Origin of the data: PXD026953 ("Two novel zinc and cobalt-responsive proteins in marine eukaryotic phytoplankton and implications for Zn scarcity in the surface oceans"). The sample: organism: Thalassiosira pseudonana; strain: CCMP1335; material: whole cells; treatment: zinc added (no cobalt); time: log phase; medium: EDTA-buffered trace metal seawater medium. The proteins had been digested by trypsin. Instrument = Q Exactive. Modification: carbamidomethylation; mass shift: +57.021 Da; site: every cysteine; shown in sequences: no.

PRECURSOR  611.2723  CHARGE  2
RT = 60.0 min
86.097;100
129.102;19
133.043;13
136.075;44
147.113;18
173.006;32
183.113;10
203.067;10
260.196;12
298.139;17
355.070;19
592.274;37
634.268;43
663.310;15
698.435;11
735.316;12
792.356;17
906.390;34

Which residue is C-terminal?
Lysine (K).

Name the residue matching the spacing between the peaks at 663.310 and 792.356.
Observed difference: 129.046. Matching residue: glutamate (E). Residue mass: 129.043.

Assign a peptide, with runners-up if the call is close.
* DSLNEAGCDIK	confident

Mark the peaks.
m/z 86.097: imm L/I
m/z 129.102: y1-H2O
m/z 133.043: imm C(cam)
m/z 147.113: y1
m/z 203.067: b2
m/z 260.196: y2
m/z 298.139: b3-H2O
m/z 592.274: y5
m/z 663.310: y6
m/z 792.356: y7
m/z 906.390: y8

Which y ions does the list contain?
y1, y2, y5, y6, y7 and y8.

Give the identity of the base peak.
The ion imm L/I accounts for m/z 86.097: the immonium ion of leucine or isoleucine.

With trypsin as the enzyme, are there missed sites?
The peptide contains none.

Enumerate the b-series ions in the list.
b2.